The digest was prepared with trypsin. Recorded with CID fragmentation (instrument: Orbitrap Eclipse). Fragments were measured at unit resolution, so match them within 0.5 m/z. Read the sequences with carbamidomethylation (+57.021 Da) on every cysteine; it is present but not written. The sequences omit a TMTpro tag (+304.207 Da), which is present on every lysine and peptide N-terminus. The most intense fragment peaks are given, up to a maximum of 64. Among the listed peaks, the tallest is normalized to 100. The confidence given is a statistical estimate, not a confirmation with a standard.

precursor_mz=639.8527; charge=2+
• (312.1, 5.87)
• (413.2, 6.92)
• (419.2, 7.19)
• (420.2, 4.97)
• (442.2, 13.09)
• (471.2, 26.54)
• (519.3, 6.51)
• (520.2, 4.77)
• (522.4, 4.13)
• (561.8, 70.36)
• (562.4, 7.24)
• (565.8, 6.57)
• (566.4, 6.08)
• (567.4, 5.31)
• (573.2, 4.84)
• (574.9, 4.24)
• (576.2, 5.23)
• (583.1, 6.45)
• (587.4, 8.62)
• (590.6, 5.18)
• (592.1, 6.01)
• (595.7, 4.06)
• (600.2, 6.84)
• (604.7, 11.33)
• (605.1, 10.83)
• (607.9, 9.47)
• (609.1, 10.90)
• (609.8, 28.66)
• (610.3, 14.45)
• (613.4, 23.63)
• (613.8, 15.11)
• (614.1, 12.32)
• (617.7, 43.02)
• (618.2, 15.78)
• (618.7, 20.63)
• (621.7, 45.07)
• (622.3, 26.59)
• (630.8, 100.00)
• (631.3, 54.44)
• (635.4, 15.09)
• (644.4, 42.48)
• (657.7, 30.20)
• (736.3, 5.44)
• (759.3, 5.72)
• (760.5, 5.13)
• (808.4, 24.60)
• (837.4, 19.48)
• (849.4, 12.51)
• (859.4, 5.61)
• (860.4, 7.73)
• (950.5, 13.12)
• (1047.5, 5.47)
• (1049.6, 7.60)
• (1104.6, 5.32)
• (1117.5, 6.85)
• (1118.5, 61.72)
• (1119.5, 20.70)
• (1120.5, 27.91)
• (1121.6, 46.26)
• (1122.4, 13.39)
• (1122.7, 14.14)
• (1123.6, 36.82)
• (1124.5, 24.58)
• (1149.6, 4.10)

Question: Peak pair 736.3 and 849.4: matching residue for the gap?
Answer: Subtraction gives 113.1, which matches the residue mass of leucine or isoleucine (L/I) (113.1).

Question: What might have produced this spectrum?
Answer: NTDTITGPR
Assignment confidence: firm, 99%
Lower-ranked matches: -

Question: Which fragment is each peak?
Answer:
644.4	y(6)
759.3	y(7)
860.4	y(8)
419.2	b(1)
635.4	b(3)
736.3	b(4)
849.4	b(5)
950.5	b(6)
1104.6	b(8)
312.1	y(3)-NH3
413.2	y(4)-NH3
618.2	b(3)-NH3
630.8	parent-H2O^2

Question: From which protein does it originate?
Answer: Putative ATP/GTP-binding protein (KY5_1427c, A0A291Q4M4), residues 8 to 16.

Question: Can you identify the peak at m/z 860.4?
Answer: The peak at m/z 860.4 is assigned to y(8), which represents the last 8 residues (TDTITGPR), charge 1+.

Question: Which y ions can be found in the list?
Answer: y6, y7 and y8.